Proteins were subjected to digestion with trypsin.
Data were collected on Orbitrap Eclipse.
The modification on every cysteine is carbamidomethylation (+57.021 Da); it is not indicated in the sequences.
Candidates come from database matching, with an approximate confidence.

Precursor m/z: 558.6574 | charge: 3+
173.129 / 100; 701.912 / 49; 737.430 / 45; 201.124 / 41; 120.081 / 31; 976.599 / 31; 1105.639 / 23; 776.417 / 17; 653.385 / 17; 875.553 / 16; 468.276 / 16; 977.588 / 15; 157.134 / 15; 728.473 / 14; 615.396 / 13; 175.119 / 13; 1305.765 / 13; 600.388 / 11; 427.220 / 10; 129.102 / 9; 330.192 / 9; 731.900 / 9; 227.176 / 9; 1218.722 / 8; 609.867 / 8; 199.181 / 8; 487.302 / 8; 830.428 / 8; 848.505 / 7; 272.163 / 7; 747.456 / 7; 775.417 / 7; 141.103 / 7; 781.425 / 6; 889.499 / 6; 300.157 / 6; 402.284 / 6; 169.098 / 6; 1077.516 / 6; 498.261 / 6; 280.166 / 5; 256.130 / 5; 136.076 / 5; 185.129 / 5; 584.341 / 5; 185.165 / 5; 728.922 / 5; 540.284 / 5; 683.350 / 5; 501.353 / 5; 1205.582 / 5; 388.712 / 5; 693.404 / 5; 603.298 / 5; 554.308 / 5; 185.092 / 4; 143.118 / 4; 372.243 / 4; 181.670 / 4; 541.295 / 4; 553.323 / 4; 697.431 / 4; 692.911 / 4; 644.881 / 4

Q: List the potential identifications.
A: TVAPSLETFLNVVRK (0.99)

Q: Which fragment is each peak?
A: 402.284 y3; 501.353 y4; 615.396 y5; 728.473 y6; 875.553 y7; 976.599 y8; 1105.639 y9; 553.323 y9++; 1218.722 y10; 609.867 y10++; 1305.765 y11; 653.385 y11++; 701.912 y12++; 468.276 y12+++; 737.430 y13++; 201.124 b2; 272.163 b3; 129.102 y1-H2O; 692.911 y12-H2O++; 693.404 y12-NH3++; 728.922 y13-NH3++; 781.425 b8-H2O; 173.129 a2; 141.103 int. AP-CO; 169.098 int. AP; 185.092 int. PS; 256.130 int. APS; 427.220 int. PSLE; 120.081 immonium F